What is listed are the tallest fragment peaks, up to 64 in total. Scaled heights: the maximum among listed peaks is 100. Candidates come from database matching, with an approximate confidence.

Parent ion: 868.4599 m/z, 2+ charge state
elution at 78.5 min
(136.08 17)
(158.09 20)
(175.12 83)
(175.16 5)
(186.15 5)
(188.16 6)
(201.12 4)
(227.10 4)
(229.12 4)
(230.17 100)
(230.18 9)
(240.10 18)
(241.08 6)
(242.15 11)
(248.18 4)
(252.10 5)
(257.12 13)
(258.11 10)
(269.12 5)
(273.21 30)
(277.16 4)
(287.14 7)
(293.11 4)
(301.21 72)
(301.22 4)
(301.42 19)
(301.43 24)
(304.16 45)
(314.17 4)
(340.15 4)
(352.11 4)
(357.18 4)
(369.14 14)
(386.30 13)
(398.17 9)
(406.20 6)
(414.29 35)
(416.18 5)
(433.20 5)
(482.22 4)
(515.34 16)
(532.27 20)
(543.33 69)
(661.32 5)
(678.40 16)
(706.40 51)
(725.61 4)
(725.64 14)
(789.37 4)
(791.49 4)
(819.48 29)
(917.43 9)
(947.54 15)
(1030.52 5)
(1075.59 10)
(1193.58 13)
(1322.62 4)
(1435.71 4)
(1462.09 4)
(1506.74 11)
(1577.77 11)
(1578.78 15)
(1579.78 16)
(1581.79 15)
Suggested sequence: [TMT6plex]-ALEYLQQEVEER
Confidence: 99%
Mods: a TMT 6/10/11-plex tag on the N-terminus
Calculated monoisotopic mass: 1734.8991 Da
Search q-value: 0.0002
Order not fixed by the main ion series: none
Ions assigned:
y1: 175.12
y2: 304.16
y3: 433.20
y4: 532.27
y5: 661.32
y6: 789.37
y7: 917.43
y8: 1030.52
y9: 1193.58
y10: 1322.62
y11: 1435.71
b1: 301.21
b2: 414.29
b3: 543.33
b4: 706.40
b5: 819.48
b6: 947.54
b7: 1075.59
y1-NH3: 158.09
y2-NH3: 287.14
y3-NH3: 416.18
a1: 273.21
a2: 386.30
a3: 515.34
a4: 678.40
a5: 791.49
int EV-CO: 201.12
int EV: 229.12
int QE-H2O: 240.10
int LQ: 242.15
int QQ: 257.12
int QE: 258.11
int YL: 277.16
int EY: 293.11
int QEV: 357.18
int LEY: 406.20
imm(Y): 136.08
tag ion: 230.17

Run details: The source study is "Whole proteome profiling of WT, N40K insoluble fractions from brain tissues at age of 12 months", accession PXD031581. organism=Mus musculus. Sample conditions: run type: fraction series; material: hippocampus; time: 12 months of age; extract: RIPA-insoluble fraction (8 M urea, 2% SDS); tmt mix: wild type and N40K transgenic; fraction: 35. The digesting enzyme was trypsin. Setup: Q Exactive HF, HCD.